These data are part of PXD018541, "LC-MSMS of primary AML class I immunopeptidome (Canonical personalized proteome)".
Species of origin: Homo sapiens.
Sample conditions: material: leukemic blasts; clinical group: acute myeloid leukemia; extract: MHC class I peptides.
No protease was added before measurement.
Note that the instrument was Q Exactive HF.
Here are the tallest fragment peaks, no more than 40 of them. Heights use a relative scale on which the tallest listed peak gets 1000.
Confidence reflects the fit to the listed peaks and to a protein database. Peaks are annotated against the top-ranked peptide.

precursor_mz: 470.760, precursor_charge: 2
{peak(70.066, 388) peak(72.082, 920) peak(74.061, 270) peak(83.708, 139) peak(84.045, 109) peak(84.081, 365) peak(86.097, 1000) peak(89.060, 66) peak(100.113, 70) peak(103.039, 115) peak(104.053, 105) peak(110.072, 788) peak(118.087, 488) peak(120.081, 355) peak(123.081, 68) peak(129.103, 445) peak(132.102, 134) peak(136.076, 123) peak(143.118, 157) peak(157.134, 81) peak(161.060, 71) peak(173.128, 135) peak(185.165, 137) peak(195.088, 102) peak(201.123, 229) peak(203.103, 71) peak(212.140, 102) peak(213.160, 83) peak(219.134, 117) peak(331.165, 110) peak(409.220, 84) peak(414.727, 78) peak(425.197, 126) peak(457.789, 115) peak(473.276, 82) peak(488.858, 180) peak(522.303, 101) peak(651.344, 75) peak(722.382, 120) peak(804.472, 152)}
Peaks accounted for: 72.082 imm V, 74.061 imm T, 84.045 imm E-18, 86.097 imm L/I, 110.072 imm H, 118.087 y1, 143.118 a2, 201.123 y2-18, 219.134 y2, 409.220 b4, 522.303 b5, 651.344 b6, 722.382 b7
Top candidate: GLTHIEATV, secure
Modified residues: none
Chemical formula: C41H69N11O14
Calculated monoisotopic mass: 939.5025 Da
Cleavages seen: 5 of 8
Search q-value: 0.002
From protein: E3 ubiquitin-protein ligase UBR4 (UBR4, Q5T4S7)
Residues: 2649-2657
Order not fixed by the main ion series: G1-H4